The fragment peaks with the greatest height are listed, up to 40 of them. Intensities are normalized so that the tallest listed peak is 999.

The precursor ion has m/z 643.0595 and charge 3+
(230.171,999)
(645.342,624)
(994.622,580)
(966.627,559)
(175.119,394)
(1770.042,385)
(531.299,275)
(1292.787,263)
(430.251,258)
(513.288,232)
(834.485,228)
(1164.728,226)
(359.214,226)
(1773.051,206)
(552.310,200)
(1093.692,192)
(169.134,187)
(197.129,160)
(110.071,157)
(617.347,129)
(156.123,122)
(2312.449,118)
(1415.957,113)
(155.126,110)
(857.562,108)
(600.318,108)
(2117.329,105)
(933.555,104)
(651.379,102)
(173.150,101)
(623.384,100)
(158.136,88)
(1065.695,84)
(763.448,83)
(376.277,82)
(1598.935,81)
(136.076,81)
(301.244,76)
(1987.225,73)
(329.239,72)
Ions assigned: 110.07 -> immonium H | 136.08 -> immonium Y | 175.12 -> y1 | 230.17 -> tag ion | 301.24 -> a1 | 329.24 -> b1 | 763.45 -> y6 | 834.49 -> y7 | 857.56 -> b5 | 933.56 -> y8 | 966.63 -> a6 | 994.62 -> b6 | 1065.70 -> a7 | 1093.69 -> b7 | 1164.73 -> b8 | 1292.79 -> b9 | 1598.94 -> y13
Matches:
1) (+229.16)-VK(+229.16)GGGHVAQIYAIR	confident, 99%
Modified residues: a TMT 6/10/11-plex tag on the N-terminus and a TMT 6/10/11-plex tag on K2; Precursor error: -0.1 ppm; Bonds covered: 7 of 13; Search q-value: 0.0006; From protein: Small ribosomal subunit protein uS9 (RPS16, P62249); Location: 72-85; Order not fixed by the main ion series: K2-G5, I10-I13

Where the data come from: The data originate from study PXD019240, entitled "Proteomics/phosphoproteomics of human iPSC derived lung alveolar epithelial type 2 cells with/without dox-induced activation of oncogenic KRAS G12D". The sample was prepared from Homo sapiens. Sample conditions: strain: iPSC line with NKX2-1 GFP and SFTPC tdTomato reporters; material: iPSC-derived alveolar epithelial type 2 cells; genotype: doxycycline-inducible KRAS G12D in AAVS1; extract: whole proteome; tmt mix: doxycycline vs vehicle. Digested with trypsin. Instrument used: Q Exactive HF-X. Peaks come from MaxQuant's processed lists, in which most multiply charged fragments are given as 1+.